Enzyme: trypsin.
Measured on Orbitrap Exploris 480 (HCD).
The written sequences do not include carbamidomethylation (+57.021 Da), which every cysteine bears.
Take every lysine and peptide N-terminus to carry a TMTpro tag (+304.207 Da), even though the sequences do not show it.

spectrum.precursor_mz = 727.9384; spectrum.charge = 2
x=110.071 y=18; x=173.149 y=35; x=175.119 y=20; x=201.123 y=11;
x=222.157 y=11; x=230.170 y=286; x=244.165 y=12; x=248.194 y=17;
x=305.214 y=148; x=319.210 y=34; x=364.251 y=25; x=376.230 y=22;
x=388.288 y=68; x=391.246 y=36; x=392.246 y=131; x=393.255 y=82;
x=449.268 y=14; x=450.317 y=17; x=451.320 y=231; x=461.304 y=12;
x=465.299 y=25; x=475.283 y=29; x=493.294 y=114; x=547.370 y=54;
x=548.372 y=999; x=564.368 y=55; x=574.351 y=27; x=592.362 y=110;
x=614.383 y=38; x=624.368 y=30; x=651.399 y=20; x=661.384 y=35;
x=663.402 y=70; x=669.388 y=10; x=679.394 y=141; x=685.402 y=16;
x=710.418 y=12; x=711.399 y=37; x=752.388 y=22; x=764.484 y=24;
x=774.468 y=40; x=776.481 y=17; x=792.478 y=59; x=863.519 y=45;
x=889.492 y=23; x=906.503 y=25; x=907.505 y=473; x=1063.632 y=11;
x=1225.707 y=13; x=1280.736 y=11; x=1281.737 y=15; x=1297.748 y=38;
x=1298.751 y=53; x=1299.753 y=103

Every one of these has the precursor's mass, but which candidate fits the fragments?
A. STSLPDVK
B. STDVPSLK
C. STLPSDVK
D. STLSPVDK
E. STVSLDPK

E: STVSLDPK.

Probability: 99%
What each peak is: internal-TV (201.123) | tag ion (305.214) | a_1 (364.251) | b_1 (392.246) | y_1 (451.320) | a_2 (465.299) | b_2-H2O (475.283) | b_2 (493.294) | y_2 (548.372) | a_3 (564.368) | b_3-H2O (574.351) | b_3 (592.362) | a_4 (651.399) | b_4-H2O (661.384) | y_3 (663.402) | b_4 (679.394) | a_5 (764.484) | b_5-H2O (774.468) | y_4 (776.481) | b_5 (792.478) | y_5 (863.519) | b_6-H2O (889.492) | b_6 (907.505) | y_7 (1063.632)